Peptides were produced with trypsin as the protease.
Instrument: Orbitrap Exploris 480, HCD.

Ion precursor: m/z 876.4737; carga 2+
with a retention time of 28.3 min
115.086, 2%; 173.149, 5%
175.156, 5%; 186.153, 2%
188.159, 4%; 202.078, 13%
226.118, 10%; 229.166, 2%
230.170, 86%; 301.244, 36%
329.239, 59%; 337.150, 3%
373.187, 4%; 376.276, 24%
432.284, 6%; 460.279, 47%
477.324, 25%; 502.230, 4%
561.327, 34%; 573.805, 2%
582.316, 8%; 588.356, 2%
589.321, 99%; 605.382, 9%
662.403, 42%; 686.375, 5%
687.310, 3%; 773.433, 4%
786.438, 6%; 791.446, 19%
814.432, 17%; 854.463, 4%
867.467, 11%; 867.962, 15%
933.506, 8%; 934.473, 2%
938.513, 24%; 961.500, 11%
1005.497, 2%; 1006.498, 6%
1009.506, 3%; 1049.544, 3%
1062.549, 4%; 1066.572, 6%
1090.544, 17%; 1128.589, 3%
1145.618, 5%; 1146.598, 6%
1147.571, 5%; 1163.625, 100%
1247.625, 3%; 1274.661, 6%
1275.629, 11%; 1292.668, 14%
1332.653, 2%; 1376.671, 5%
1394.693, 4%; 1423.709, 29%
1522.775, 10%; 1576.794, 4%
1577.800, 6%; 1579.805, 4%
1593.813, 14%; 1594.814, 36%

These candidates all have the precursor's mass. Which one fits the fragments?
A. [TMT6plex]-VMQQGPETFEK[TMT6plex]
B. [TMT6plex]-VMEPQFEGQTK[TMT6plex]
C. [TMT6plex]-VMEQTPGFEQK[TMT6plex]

Answer: B, [TMT6plex]-VMEPQFEGQTK[TMT6plex].

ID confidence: 99%
Annotated peaks:
- y_1, 376.28
- y_2, 477.32
- y_3, 605.38
- y_4, 662.40
- y_5, 791.45
- y_6, 938.51
- y_7, 1066.57
- y_8, 1163.63
- y_8++, 582.32
- y_9, 1292.67
- y_10, 1423.71
- b_1, 329.24
- b_2, 460.28
- b_3, 589.32
- b_4, 686.38
- b_5, 814.43
- b_6, 961.50
- b_7, 1090.54
- b_8, 1147.57
- b_9, 1275.63
- b_10, 1376.67
- y_3-NH3, 588.36
- y_5-H2O, 773.43
- y_7-NH3, 1049.54
- y_8-H2O, 1145.62
- y_8-NH3, 1146.60
- y_8-NH3++, 573.81
- y_9-H2O, 1274.66
- a_1, 301.24
- a_2, 432.28
- a_3, 561.33
- a_5, 786.44
- a_6, 933.51
- a_7, 1062.55
- a_9, 1247.63
- precursor-H2O++, 867.47
- precursor-NH3++, 867.96
- internal-PQ, 226.12
- internal-PQF, 373.19
- internal-EPQF, 502.23
- internal-PQFEGQ, 687.31
- cleaved tag, 230.17